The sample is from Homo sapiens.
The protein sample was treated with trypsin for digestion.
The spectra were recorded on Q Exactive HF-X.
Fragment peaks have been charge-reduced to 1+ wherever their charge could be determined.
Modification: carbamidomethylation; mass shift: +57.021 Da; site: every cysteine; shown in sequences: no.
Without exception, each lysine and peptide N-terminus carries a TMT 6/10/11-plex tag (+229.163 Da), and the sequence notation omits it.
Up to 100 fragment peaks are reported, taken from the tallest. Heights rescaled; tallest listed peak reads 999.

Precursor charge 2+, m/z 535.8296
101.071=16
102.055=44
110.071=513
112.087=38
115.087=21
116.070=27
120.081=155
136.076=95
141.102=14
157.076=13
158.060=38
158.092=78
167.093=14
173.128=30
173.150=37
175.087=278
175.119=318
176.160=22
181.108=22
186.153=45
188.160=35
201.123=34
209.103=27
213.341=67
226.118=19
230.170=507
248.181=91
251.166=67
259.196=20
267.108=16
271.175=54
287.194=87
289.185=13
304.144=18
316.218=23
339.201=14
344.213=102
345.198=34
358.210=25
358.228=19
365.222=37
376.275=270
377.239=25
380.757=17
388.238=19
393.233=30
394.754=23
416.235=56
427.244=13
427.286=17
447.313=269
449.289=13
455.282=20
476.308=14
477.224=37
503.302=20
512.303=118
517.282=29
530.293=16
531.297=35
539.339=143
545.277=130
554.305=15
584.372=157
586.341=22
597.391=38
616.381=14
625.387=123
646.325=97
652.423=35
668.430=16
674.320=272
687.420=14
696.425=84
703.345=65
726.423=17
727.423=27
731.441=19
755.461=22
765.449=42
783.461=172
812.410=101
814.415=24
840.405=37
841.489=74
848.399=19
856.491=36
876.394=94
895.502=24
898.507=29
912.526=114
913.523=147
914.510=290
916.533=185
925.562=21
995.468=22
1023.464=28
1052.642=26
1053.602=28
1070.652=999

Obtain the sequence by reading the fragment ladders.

For the precursor at m/z 535.8296 in charge state 2+, the neutral mass is 1069.645 Da.

Reading the y ions from the C-terminus, with water plus a proton (19.018) as the start:
y1 175.119: +156.101 = R
y? 616.381: +441.262 = an unresolved gap
y? 687.420: +71.039 = A
Step from the last y ion to MH+: 383.23 = a gap (could be G + P, after taking off the terminal +229.16, in either order)

Starting from a proton (1.007), the b series reads from the N-terminus:
b1 287.194: +286.187 = G with the terminal +229.16
b3 455.282: +168.088 = a gap (could be A + P, in either order)
b4 512.303: +57.021 = G
b5 625.387: +113.084 = L/I
b6 696.425: +71.038 = A
b7 783.461: +87.036 = S
From the last b ion to the whole peptide (MH+ - H2O): 269.18 = a gap (could be L/I + R, in either order)

From b 287.194, y 687.420 and the neutral mass: 97.05 = P
From b 783.461, y 175.119 and the neutral mass: 113.08 = L/I

The spectrum is assigned to GPAGLASLR, calculated mass 1069.645 Da. The masses do not tell L from I, so that choice is not read from the ladders.

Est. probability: 99%
Peak annotations:
112.087 → imm R-NH3
158.092 → y_1-NH3+
175.119 → y_1+
230.170 → cleaved tag
259.196 → a_1+
271.175 → y_2-NH3+
287.194 → b_1+
344.213 → y_7++
358.210 → y_3-NH3+
427.286 → a_3+
455.282 → b_3+
512.303 → b_4+
597.391 → a_5+
616.381 → y_6+
625.387 → b_5+
668.430 → a_6+
687.420 → y_7+
696.425 → b_6+
755.461 → a_7+
765.449 → b_7-H2O+
783.461 → b_7+
1070.652 → parent+